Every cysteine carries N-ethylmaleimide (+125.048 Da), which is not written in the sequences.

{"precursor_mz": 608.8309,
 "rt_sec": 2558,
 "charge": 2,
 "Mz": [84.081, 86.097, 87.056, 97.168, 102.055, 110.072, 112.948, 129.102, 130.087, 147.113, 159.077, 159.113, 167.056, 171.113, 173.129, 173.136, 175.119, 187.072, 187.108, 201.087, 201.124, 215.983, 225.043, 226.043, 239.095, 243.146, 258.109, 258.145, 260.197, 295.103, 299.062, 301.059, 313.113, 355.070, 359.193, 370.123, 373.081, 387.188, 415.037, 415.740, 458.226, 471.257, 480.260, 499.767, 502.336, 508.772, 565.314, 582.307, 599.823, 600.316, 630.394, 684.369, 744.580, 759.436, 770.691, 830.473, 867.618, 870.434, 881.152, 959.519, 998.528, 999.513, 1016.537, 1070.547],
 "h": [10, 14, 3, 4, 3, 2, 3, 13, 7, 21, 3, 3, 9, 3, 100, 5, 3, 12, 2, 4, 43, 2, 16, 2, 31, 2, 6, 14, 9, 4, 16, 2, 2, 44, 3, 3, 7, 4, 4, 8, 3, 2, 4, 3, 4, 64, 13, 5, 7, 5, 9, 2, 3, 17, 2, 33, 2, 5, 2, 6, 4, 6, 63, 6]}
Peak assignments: {"84.081": "immonium K-NH3", "86.097": "immonium L/I", "87.056": "immonium N", "102.055": "immonium E", "129.102": "y1-H2O", "130.087": "y1-NH3", "147.113": "y1", "159.077": "GE-CO internal", "171.113": "LG internal", "173.129": "a2", "187.072": "GE internal", "201.087": "EA internal", "201.124": "b2", "243.146": "NK internal", "258.109": "EQ internal", "258.145": "b3", "260.197": "y2", "359.193": "a4", "387.188": "b4", "415.740": "y7²⁺", "458.226": "b5", "471.257": "y8-H2O²⁺", "480.260": "y8²⁺", "499.767": "y9-H2O²⁺", "502.336": "y4", "508.772": "y9²⁺", "565.314": "y10²⁺", "599.823": "precursor-H2O²⁺", "600.316": "precursor-NH3²⁺", "630.394": "y5", "759.436": "y6", "830.473": "y7", "959.519": "y8", "998.528": "y9-H2O", "999.513": "y9-NH3", "1016.537": "y9", "1070.547": "b10"}
Putative peptide: SLGEAEQNKLK
P(correct): 99%
Molecular formula: C51H89N15O19 | Theoretical neutral mass: 1215.6459 Da | Precursor error: +1.1 ppm | Intensity explained: 74% | Backbone bonds with an ion: 9 of 10

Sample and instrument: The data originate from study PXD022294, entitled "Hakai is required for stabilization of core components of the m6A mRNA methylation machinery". The sample was sourced from Drosophila melanogaster. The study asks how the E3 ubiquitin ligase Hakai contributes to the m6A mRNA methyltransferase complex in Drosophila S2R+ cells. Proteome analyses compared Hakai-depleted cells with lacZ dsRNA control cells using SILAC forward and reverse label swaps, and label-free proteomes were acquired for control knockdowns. Experimental condition: strain: S2R+; material: cells; genotype: control knockdown (lacZ dsRNA). Proteolysis: trypsin. MS instrument: Q Exactive Plus | fragmentation: HCD.